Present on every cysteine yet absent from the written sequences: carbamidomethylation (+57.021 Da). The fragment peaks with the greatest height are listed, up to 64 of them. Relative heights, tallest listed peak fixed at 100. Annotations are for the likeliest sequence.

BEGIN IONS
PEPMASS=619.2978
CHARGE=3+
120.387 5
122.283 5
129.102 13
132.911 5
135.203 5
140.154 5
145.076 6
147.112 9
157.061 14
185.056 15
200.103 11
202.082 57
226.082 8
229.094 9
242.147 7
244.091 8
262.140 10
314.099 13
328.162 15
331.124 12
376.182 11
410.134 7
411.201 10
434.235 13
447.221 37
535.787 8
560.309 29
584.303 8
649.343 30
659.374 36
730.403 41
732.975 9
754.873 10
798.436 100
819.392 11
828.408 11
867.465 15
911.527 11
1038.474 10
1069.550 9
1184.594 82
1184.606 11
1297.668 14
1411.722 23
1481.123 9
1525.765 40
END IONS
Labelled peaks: 129.10 = y1-H2O, 147.11 = y1, 185.06 = b2-NH3, 202.08 = b2, 226.08 = internal-NE-H2O, 229.09 = internal-NN, 244.09 = internal-NE, 262.14 = y2, 314.10 = b3-NH3, 331.12 = b3, 376.18 = y3, 411.20 = internal-TTHA, 434.24 = y8^2, 447.22 = y4, 560.31 = y5, 649.34 = y12^2, 659.37 = y6, 730.40 = y7, 754.87 = y14-NH3^2, 819.39 = y15-NH3^2, 867.47 = y8, 1069.55 = y10, 1184.59 = y11, 1297.67 = y12, 1411.72 = y13, 1525.77 = y14
Best match: SNENNLDTTHAVLANDK - confident
Elemental formula: C75H122N24O31
Calculated monoisotopic mass: 1854.8708 Da
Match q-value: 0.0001

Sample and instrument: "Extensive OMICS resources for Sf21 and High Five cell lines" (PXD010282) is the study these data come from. Species listed for the study: Spodoptera frugiperda and Trichoplusia ni. Sample conditions: strain: High Five; material: cells; extract: tryptic peptides, high pH reversed-phase prefractionated; method: MaxQuant Andromeda peak list, HCD FTMS. Digestion was done with trypsin. Where isotope peaks gave a fragment's charge, it was converted to its singly charged m/z.